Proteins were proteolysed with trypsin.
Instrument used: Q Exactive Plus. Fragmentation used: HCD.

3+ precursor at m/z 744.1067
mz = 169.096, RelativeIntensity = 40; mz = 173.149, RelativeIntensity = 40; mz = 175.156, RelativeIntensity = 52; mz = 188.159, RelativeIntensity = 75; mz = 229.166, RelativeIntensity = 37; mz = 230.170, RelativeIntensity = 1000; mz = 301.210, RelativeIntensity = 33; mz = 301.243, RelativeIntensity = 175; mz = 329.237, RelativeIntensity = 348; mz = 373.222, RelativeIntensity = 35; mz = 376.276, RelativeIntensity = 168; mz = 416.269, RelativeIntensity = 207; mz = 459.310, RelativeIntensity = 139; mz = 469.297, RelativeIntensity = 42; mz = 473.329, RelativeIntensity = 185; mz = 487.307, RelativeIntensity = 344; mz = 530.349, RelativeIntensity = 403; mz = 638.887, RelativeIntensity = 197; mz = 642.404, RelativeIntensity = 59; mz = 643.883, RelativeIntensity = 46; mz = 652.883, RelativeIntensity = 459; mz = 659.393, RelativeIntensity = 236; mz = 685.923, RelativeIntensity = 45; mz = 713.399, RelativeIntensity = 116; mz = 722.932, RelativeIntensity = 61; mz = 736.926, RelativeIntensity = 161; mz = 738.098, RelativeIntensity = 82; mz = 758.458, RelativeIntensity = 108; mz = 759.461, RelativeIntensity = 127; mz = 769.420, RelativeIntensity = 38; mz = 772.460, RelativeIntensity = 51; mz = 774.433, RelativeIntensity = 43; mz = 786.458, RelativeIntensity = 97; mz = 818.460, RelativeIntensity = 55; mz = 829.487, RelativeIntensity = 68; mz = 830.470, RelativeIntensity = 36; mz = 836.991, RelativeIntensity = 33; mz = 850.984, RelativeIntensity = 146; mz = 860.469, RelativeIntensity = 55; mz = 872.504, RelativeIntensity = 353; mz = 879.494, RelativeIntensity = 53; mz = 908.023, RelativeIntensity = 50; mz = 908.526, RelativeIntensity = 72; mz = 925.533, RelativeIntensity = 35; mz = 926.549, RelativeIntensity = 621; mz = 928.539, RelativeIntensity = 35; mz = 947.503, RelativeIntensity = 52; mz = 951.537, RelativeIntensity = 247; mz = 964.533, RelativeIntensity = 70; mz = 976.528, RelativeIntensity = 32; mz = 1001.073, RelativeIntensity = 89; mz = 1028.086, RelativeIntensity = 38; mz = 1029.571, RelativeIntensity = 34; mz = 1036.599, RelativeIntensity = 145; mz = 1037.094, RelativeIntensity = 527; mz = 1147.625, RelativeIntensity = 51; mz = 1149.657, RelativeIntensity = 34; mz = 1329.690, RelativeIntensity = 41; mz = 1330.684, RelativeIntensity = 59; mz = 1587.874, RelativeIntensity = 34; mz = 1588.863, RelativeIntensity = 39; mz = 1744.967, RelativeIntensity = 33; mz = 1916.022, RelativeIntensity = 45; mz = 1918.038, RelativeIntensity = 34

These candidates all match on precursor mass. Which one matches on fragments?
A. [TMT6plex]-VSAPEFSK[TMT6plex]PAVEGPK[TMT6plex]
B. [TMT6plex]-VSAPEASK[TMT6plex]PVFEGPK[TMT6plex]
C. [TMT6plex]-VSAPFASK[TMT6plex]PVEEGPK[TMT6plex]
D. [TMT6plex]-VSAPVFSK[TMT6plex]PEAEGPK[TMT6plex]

A, peptide [TMT6plex]-VSAPEFSK[TMT6plex]PAVEGPK[TMT6plex].

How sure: very high, 99%
Peak identities: [(169.096, "internal-AP"), (230.170, "intact tag"), (301.243, "a1"), (329.237, "b1"), (376.276, "y1"), (416.269, "b2"), (459.310, "a3"), (469.297, "b3-H2O"), (473.329, "y2"), (487.307, "b3"), (530.349, "y3"), (642.404, "y8(2+)"), (643.883, "b8-H2O(2+)"), (652.883, "b8(2+)"), (659.393, "y4"), (685.923, "y9(2+)"), (713.399, "b5"), (736.926, "b10(2+)"), (738.098, "parent-H2O(3+)"), (758.458, "y5"), (759.461, "y10(2+)"), (786.458, "b11(2+)"), (818.460, "internal-PEFSK[TMT6plex]"), (850.984, "b12(2+)"), (860.469, "b6"), (872.504, "y12(2+)"), (879.494, "b13(2+)"), (908.023, "y13(2+)"), (908.526, "y13(2+) M+1"), (926.549, "y7"), (947.503, "b7"), (951.537, "y14(2+)")]